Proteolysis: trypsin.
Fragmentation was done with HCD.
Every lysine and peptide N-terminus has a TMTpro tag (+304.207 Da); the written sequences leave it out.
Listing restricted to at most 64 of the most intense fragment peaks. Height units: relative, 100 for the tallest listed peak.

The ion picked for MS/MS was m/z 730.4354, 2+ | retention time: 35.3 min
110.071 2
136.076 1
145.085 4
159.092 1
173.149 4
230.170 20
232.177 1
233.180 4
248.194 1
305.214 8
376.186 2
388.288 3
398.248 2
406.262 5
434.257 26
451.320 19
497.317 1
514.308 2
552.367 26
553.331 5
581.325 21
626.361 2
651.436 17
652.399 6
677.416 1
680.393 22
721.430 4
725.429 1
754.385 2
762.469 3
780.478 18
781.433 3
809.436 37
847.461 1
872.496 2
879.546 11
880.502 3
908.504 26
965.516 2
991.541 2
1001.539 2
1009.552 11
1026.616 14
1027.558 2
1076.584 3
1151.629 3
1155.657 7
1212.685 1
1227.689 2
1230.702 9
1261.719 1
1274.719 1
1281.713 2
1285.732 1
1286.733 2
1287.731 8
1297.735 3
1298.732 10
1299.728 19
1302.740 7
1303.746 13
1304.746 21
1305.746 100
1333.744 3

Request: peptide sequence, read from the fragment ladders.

The neutral mass of the precursor (m/z 730.4354, 2+) is 1458.856 Da.

y ladder from the C-terminus, baseline water + proton = 19.018:
y1 451.320: +432.302 = K(+304.21)
y2 552.367: +101.047 = T
y3 651.436: +99.069 = V
y5 879.546: +228.110 = a gap (could be D + L/I, or E + V, or M + P, in either order)
y6 1026.616: +147.070 = F
Delta (MH+ - last y): 433.25 = E with the terminal +304.21

b-ion ladder, read starting at the N-terminus, from a single proton (1.007):
b1 434.257: +433.250 = E with the terminal +304.21
b2 581.325: +147.068 = F
b4 809.436: +228.111 = a gap (could be D + L/I, or E + V, or M + P, in either order)
b5 908.504: +99.068 = V
b6 1009.552: +101.048 = T
From the last b ion to the whole peptide (MH+ - H2O): 432.30 = K(+304.21)

That gives EF[228.111 Da]VTK; these steps do not settle the rest.

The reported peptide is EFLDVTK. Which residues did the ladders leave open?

Gap 228.111 -> LD (228.111)
The peptide's calculated mass is 1458.858 Da.

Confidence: 95%
Peak identities:
451.32  y1
552.37  y2
651.44  y3
879.55  y5
1026.62  y6
434.26  b1
581.33  b2
809.44  b4
908.50  b5
1009.55  b6
991.54  b6-H2O
406.26  a1
553.33  a2
721.43  precursor-H2O++
376.19  int. FLD
305.21  tag ion